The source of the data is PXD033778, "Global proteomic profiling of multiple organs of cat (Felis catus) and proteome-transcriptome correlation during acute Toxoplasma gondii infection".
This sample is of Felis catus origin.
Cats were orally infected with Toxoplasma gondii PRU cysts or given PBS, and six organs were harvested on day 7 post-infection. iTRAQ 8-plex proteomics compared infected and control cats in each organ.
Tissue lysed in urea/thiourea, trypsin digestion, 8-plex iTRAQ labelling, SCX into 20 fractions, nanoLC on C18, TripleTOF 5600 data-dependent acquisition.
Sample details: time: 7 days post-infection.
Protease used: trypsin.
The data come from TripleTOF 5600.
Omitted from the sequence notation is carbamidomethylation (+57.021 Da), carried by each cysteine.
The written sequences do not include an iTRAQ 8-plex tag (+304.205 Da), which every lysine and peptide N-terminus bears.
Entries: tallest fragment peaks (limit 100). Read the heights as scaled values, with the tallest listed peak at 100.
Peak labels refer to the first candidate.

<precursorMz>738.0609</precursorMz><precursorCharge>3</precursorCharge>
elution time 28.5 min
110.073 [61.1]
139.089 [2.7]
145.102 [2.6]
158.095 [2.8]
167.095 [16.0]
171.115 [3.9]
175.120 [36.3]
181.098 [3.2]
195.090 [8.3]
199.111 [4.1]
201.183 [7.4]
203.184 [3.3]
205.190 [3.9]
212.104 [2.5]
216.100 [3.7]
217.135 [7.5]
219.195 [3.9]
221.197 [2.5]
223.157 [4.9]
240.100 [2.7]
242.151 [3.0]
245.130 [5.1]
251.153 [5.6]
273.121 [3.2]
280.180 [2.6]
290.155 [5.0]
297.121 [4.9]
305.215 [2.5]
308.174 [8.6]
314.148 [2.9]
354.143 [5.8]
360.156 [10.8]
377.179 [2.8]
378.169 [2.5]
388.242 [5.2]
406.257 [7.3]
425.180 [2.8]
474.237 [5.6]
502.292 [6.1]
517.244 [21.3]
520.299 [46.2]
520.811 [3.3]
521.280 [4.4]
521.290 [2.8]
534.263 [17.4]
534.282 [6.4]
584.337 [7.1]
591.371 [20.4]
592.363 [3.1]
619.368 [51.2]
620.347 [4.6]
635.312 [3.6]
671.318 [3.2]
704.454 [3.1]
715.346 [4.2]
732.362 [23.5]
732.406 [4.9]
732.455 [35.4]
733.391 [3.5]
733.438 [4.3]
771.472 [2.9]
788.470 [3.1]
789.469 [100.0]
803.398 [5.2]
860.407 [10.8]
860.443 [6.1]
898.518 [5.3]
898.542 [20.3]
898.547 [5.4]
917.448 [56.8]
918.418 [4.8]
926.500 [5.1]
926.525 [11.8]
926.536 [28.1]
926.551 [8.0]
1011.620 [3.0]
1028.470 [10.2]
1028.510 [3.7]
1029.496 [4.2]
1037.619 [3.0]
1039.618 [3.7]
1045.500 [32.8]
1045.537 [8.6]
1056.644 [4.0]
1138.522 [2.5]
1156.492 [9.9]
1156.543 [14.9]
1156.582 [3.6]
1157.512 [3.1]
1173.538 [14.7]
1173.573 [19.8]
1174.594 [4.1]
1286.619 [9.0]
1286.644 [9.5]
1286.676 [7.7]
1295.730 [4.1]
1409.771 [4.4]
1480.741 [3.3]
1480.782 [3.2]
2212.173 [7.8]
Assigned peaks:
175.120: y1 +R
534.263: y4 +PFD
635.312: y5 +T
732.362: y6 +P
803.398: y7 +A
860.407: y8 +G
917.448: y9 +G
1045.500: y10 +Q
1173.573: y11 +Q
1286.644: y12 +L
1480.741: y14 +GH
406.257: b1 +T
520.299: b2 +N
619.368: b3 +V
732.455: b4 +L
789.469: b5 +G
926.536: b6 +H
1039.618: b7 +L
584.337: b8(2+) +Q
1295.730: b9 +Q
1409.771: b11 +GG
1480.782: b12 +A
158.095: y1-NH3
273.121: y2-NH3
517.244: y4-NH3
715.346: y6-NH3
1028.470: y10-NH3
1156.543: y11-NH3
502.292: b2-H2O
771.472: b5-H2O
732.406: b12-NH3(2+)
591.371: a3
704.454: a4
898.542: a6
1011.620: a7
2212.173: prec
360.156: internal PFD
110.073: imm H
Best candidate: TNVLGHLQQGGAPTPFDR [99%]
Modifications: only the fixed ones
Formula: C90[13C]7H154N29[15N]O29
Monoisotopic mass: 2211.1703 Da
Error: -4.3 ppm
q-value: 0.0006
Protein: ATP-dependent 6-phosphofructokinase (PFKL, A0ABI7XWV2)
Protein positions: 692-709
Species: Felis catus